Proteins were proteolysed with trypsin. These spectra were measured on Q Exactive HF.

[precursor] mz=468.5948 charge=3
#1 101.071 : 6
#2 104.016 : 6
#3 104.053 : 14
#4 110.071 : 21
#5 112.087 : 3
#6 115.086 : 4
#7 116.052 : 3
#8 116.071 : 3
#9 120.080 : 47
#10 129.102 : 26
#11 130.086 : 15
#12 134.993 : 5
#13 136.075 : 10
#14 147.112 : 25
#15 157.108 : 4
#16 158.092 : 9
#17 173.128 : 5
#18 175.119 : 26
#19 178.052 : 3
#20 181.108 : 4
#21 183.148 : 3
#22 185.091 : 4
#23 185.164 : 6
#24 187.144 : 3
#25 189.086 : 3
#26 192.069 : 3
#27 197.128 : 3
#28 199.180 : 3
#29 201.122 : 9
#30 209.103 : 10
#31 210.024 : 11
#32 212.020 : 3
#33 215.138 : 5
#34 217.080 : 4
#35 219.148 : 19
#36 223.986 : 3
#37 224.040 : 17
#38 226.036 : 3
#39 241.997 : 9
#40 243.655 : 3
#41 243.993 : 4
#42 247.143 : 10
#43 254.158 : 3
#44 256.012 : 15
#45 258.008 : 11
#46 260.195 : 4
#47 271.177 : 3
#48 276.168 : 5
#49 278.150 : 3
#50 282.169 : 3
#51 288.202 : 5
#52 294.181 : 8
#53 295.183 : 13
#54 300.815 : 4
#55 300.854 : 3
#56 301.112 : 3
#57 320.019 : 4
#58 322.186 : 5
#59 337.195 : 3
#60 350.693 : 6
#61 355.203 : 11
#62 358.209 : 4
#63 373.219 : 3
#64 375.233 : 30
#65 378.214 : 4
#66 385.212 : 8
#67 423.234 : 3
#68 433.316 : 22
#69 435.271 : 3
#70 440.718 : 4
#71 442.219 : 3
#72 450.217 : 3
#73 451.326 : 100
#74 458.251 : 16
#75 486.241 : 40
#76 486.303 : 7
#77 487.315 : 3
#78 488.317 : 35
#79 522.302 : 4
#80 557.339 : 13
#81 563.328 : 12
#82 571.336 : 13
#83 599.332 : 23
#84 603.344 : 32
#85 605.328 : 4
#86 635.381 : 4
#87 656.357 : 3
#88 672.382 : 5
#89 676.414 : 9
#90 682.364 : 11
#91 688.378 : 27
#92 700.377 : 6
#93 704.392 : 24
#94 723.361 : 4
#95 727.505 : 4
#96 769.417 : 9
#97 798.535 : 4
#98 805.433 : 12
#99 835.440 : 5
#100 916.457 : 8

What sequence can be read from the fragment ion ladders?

The 3+ precursor at m/z 468.5948 corresponds to a neutral mass of 1402.763 Da.

y series, read from the C-terminus, beginning at water plus a proton (19.018):
y1 175.119: +156.101 = R
y2 288.202: +113.083 = L/I
y3 375.233: +87.031 = S
y4 488.317: +113.084 = L/I
y5 603.344: +115.027 = D
y6 704.392: +101.048 = T
y7 805.433: +101.041 = T
Final y -> MH+: 598.34 = unidentified residues

The b series is read from the N-terminus and starts from a proton (1.007):
b2 254.158: +253.151 = a gap that may be P + R (this step gives no order)
b3 355.203: +101.045 = T
b4 486.241: +131.038 = M
b5 599.332: +113.091 = L/I
b6 700.377: +101.045 = T
b8 916.457: +216.080 = a gap that may be C + L/I, or D + T, or E + S (this step gives no order)

What the steps support is [253.151]TMLTTDLSLR; they leave the rest open. L stands for leucine or isoleucine, which have the same mass.

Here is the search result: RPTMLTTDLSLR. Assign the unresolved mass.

Gap 253.151 -> RP (253.154)
Calculated mass 1402.760 Da; observed 1402.763 Da.

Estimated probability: 0.99
Fragment annotation: 104.053 -> Imm-M, 112.087 -> Imm-R-NH3, 157.108 -> y1-H2O, 158.092 -> y1-NH3, 175.119 -> y1, 254.158 -> b2, 271.177 -> y2-NH3, 288.202 -> y2, 337.195 -> b3-H2O, 350.693 -> b6 2+, 355.203 -> b3, 358.209 -> y3-NH3, 375.233 -> y3, 450.217 -> b8-NH3 2+, 458.251 -> a4, 486.241 -> b4, 488.317 -> y4, 571.336 -> a5, 599.332 -> b5, 603.344 -> y5, 672.382 -> a6, 682.364 -> b6-H2O, 700.377 -> b6, 704.392 -> y6, 805.433 -> y7, 916.457 -> b8